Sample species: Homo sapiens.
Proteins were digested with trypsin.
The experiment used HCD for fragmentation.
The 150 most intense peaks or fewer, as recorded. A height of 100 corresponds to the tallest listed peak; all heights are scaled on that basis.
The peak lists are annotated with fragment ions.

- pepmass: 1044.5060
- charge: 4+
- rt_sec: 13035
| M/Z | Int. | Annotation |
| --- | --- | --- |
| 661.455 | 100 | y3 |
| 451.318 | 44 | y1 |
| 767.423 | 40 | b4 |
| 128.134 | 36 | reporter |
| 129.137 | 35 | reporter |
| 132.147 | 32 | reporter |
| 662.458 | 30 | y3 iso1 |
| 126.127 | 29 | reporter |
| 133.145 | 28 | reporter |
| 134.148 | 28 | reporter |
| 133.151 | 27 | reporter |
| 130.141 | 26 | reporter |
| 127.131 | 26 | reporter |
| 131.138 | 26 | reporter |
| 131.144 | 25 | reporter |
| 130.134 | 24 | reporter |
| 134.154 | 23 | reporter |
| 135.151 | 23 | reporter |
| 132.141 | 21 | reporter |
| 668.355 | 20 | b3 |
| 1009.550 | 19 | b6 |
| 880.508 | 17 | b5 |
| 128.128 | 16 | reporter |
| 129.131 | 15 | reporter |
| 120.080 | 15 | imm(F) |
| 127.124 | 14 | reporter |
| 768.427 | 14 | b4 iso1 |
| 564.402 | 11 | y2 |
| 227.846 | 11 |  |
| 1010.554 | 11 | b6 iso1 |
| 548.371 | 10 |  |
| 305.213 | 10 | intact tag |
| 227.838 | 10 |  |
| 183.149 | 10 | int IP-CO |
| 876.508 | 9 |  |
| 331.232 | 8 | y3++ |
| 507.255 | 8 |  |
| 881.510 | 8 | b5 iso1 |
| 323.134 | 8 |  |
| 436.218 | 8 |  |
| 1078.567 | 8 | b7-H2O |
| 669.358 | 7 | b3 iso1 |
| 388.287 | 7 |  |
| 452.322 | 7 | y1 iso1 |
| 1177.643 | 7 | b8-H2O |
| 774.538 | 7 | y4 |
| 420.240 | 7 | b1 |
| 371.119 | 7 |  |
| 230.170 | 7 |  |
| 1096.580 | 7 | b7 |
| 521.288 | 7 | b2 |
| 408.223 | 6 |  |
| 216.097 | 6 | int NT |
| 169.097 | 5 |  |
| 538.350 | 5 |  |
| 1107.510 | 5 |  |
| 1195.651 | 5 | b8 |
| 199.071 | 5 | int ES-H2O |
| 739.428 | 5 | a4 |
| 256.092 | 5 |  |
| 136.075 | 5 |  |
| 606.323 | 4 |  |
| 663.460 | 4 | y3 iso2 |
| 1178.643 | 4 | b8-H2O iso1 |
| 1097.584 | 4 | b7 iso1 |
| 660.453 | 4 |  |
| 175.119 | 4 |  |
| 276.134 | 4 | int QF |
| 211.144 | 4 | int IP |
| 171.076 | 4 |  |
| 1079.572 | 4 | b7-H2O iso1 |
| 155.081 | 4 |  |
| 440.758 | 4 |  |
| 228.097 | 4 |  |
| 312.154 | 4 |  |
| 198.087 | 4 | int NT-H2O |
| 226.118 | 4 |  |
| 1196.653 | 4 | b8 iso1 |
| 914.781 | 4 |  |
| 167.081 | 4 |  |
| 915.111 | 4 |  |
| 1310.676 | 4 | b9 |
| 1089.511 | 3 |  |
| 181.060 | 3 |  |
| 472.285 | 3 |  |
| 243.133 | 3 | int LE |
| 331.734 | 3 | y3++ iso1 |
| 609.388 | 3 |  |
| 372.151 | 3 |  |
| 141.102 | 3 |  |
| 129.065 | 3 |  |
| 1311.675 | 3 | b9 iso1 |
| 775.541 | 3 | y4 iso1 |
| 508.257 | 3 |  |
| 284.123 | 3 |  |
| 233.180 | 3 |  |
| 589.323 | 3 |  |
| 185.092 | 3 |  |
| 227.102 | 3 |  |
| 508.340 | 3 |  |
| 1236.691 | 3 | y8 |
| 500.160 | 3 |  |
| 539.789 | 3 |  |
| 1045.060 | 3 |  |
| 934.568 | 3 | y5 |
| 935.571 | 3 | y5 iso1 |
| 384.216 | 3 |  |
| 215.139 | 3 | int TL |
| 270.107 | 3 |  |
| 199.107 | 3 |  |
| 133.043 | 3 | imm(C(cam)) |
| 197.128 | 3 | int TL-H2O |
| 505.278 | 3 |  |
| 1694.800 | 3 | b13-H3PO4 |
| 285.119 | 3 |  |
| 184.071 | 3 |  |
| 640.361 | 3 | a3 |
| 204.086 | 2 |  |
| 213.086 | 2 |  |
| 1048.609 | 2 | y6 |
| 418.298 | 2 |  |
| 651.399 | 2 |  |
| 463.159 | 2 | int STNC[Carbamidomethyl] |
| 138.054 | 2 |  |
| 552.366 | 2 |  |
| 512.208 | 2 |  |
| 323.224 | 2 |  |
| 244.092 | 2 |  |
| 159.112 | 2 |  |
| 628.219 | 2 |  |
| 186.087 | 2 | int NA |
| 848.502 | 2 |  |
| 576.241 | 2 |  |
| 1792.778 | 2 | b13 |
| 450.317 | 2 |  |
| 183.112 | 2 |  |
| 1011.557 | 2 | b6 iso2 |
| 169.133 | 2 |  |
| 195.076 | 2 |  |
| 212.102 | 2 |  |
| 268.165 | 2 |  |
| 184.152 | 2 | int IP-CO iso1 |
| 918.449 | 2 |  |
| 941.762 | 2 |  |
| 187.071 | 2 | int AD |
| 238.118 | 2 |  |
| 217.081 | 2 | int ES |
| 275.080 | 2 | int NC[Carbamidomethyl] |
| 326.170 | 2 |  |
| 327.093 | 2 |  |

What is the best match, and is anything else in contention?
#1 [TMTpro]-DTFVLESVDS[Phospho]ADEQFQNTNAETLSTNC[Carbamidomethyl]IPIK[TMTpro] - 0.95